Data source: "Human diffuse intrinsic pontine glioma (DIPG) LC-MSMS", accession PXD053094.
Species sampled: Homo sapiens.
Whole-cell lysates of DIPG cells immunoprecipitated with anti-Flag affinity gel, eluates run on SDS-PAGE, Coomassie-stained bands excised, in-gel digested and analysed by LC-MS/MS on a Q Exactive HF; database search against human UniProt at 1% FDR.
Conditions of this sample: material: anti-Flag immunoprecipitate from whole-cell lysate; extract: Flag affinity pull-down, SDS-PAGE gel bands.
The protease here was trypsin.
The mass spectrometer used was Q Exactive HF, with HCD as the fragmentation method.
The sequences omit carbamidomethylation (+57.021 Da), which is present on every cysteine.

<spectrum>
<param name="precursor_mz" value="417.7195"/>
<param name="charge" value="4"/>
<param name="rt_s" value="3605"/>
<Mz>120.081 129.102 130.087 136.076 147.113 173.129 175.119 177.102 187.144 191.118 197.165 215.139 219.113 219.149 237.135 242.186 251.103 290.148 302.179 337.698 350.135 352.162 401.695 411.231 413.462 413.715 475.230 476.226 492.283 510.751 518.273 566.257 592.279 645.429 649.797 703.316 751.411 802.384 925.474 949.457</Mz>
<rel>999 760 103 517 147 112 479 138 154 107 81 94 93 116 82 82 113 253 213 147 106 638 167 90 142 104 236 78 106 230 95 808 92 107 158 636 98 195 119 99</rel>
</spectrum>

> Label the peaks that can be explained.
ion	m/z
y1 +R	175.119
y2 +D	290.148
y4 +FE	566.257
y5 +H	703.316
y5++	352.162
y6 +V	802.384
y6++	401.695
y7 +F	949.457
y7++	475.230
y8++ +A	510.751
y9++ +Y	592.279
y10++ +D	649.797
y11+++ +K	476.226
b2 +KL	242.186
p-NH3++++	413.462
int(AF-CO)	191.118
int(AF)	219.113
int(VH)	237.135
int(DYA)	350.135
imm F	120.081
imm Y	136.076
p-NH3++++ M+1	413.715

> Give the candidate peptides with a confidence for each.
{"KLKDYAFVHFEDR": "99%"}

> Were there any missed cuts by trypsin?
Missed sites: 2, after K1 and K3.

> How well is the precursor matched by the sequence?
Error in ppm: +1.3 (calculated m/z 417.7190).

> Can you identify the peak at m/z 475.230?
m/z 475.230, ion y7++, the last 7 residues (FVHFEDR), charge 2+.